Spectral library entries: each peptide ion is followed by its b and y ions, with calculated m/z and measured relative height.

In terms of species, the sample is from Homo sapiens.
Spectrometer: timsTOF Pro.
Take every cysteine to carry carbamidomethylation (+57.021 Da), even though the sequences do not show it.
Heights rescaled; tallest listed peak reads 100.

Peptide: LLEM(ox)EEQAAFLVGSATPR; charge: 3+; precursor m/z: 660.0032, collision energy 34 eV
227.175 45 b2
356.218 26 b3
373.219 20 y3
444.257 44 y4
503.253 33 b4
531.289 37 y5
588.310 79 y6
632.296 15 b5
687.378 100 y7
761.339 44 b6
800.462 23 y8
889.397 30 b7
947.531 29 y9
960.434 18 b8
1018.568 24 y10
1031.471 19 b9
1089.605 3 y11
1178.540 28 b10

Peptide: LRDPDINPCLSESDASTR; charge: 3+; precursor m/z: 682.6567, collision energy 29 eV
385.219 34 b3
412.717 18 b7++
461.243 97 b8++
541.258 80 b9++
549.263 75 y5
597.299 57 b5
597.800 67 b10++
611.772 69 y11++
636.295 52 y6
710.383 68 b6
765.337 74 y7
824.426 67 b7
852.369 100 y8
965.453 28 y9
1081.510 30 b9
1125.484 58 y10
1222.537 35 y11

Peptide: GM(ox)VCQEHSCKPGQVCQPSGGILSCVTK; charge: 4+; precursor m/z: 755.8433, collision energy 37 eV
304.133 71 b3
354.191 76 y6++
507.260 81 y4
559.797 88 y11++
594.292 40 y5
694.281 49 b12++
707.376 100 y6
758.310 19 b13++
820.460 45 y7
858.323 60 b7
877.481 26 y8
887.860 81 b15++
934.503 65 y9
951.889 55 b16++
1021.535 45 y10
1118.587 41 y11
1233.481 7 b10

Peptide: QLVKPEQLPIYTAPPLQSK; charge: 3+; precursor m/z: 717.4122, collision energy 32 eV
341.218 39 b3
517.306 46 b9++
572.340 69 y5
607.843 88 y11++
655.379 100 b11++
669.393 80 y6
695.409 5 b6
705.903 42 b12++
728.414 32 y13++
740.430 31 y7
741.422 51 b13++
823.467 24 b7
841.462 33 y15++
841.478 39 y8
936.551 62 b8
1004.541 46 y9
1146.688 40 b10
1214.678 48 y11
1309.751 14 b11